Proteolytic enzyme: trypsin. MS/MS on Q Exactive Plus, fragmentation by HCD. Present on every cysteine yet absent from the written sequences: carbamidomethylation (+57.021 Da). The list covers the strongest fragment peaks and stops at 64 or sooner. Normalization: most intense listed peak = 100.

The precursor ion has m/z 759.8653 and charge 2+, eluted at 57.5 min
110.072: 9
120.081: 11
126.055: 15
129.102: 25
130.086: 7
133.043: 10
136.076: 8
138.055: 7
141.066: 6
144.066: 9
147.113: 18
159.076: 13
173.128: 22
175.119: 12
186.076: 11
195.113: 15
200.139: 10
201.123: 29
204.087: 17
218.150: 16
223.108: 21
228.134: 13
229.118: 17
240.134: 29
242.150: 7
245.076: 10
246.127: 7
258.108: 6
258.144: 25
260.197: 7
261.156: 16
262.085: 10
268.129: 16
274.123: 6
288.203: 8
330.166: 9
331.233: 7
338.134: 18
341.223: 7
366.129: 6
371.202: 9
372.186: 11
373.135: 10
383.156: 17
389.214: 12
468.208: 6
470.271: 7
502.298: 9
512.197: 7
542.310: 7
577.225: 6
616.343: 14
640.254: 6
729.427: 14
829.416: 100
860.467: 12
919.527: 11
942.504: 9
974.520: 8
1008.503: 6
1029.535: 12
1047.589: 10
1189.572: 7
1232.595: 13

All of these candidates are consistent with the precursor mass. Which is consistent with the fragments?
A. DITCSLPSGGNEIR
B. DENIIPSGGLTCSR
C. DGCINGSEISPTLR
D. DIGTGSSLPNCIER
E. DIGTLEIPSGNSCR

(A)
b and y ion matches: 9 for A, 2 for B, 2 for C, 2 for D and 2 for E.

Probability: 0.99
Assignments: [(175.119, "y1"), (288.203, "y2"), (829.416, "y8"), (942.504, "y9"), (1029.535, "y10"), (1189.572, "y11"), (229.118, "b2"), (330.166, "b3"), (577.225, "b5"), (201.123, "a2"), (133.043, "imm(C(cam))")]